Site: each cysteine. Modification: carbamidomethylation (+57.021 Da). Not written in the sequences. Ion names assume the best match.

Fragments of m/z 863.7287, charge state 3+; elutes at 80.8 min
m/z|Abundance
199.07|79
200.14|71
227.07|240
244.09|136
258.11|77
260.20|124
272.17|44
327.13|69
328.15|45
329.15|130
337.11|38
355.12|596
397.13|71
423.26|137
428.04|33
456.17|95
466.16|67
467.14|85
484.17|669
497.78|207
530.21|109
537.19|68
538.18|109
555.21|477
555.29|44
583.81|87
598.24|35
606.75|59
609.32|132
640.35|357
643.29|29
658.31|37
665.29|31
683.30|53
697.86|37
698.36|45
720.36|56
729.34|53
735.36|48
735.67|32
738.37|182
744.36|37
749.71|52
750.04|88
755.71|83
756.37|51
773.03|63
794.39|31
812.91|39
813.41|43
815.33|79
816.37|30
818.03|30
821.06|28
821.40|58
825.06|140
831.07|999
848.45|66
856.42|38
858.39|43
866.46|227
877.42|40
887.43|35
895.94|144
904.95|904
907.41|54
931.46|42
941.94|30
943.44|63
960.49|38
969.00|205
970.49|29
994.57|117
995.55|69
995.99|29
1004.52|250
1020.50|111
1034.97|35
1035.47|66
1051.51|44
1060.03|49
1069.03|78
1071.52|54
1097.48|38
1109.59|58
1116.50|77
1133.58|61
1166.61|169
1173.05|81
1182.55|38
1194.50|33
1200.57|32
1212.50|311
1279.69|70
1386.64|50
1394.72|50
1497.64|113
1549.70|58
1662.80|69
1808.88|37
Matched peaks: y2 = 260.20 | y3 = 423.26 | y5 = 609.32 | y6 = 738.37 | y7 = 866.46 | y8 = 994.57 | y8++ = 497.78 | y9 = 1109.59 | y9++ = 555.29 | y10 = 1166.61 | y10++ = 583.81 | y11 = 1279.69 | y11++ = 640.35 | y12 = 1394.72 | y12++ = 697.86 | y14++ = 812.91 | y15++ = 856.42 | y16 = 1808.88 | y16++ = 904.95 | y17++ = 969.00 | y18++ = 1004.52 | y19++ = 1069.03 | y20+++ = 755.71 | y6-H2O = 720.36 | y7-H2O = 848.45 | y16-H2O++ = 895.94 | y17-NH3++ = 960.49 | y19-H2O++ = 1060.03 | b2-H3PO4 = 227.07 | b3-H3PO4 = 355.12 | b4-H3PO4 = 484.17 | b5-H3PO4 = 555.21 | b6-H3PO4 = 683.30 | b10-H3PO4 = 1097.48 | b11-H3PO4 = 1212.50 | b11-H3PO4++ = 606.75 | b14-H3PO4 = 1497.64 | b16-H3PO4++ = 877.42 | b17-H3PO4++ = 941.94 | b19-H3PO4++ = 1034.97 | b20-H3PO4++ = 1116.50 | b21-H3PO4++ = 1173.05 | parent-H3PO4+++ = 831.07 | internal AK = 200.14 | internal DQ = 244.09 | internal QE = 258.11 | internal QEA = 329.15 | internal PSTED = 530.21 | internal PSTEDL = 643.29 | y12++ isotope = 698.36 | y14++ isotope = 813.41 | b19-H3PO4++ isotope = 1035.47
Sequences that fit:
- [Acetyl]-S[Phospho]DQEAKPSTEDLGDKKEGEYIK (almost certain)
Elemental formula: C106H170N27O46P
Theoretical neutral mass: 2588.1531 Da
Explained intensity: 76%
Bond coverage: 17 of 21
Precursor neutral mass: 2588.164 Da

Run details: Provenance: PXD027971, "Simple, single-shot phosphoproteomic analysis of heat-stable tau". Species listed for the study: Macaca mulatta and Rattus norvegicus. Sample details: material: dorsolateral prefrontal cortex; time: 28.6 years of age; age group: aged; extract: heat-stable fraction, TiO2 phosphopeptide enrichment. Protease: trypsin. The data come from Q Exactive.